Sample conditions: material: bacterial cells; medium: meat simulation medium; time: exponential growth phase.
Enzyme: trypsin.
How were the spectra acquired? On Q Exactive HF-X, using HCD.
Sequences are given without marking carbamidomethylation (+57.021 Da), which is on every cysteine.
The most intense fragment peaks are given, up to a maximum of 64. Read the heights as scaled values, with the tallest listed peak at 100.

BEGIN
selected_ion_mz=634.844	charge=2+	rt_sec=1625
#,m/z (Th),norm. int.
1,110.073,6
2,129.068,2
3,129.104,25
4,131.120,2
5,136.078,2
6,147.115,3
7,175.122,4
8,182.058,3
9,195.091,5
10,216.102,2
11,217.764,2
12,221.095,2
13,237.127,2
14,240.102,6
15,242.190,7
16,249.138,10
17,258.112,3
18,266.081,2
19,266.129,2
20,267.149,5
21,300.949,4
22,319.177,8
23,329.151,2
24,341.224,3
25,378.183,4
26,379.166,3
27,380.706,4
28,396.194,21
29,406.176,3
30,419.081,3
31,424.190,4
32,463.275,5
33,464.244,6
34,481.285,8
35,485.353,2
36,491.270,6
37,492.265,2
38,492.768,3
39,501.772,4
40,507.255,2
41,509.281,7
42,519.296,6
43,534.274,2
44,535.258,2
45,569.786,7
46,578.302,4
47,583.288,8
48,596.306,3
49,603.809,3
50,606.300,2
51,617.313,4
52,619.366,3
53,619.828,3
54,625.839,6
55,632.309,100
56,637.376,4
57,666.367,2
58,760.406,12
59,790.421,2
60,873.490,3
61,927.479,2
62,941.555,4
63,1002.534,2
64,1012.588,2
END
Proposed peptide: LH[+15.9949]ELKPSEGSR
Confidence: 90%
Formula: C53H89N17O19; Monoisotopic mass: 1267.6521 Da; Matched intensity: 63%; Cleavages seen: 8 of 10; Source protein: Large ribosomal subunit protein uL15 (rplO, A0A1D2LJQ8); Position in protein: 3-13; Measured neutral mass: 1267.673 Da; Residues the ladder does not order: S7-E8, G9-S10
Ion assignments: 632.309 y6; 396.194 b3; 760.406 y7; 249.138 b2-H2O; 481.285 a4; 319.177 y3; 242.190 internal LK; 509.281 b4; 569.786 y10-NH3++; 625.839 prec-H2O++; 491.270 b4-H2O; 110.073 imm(H); 267.149 b2; 175.122 y1; 378.183 b3-H2O; 637.376 b5; 380.706 y7++; 501.772 y9++; 578.302 y10++; 619.366 b5-H2O; 492.768 y9-H2O++; 873.490 y8; 535.258 y5; 1002.534 y9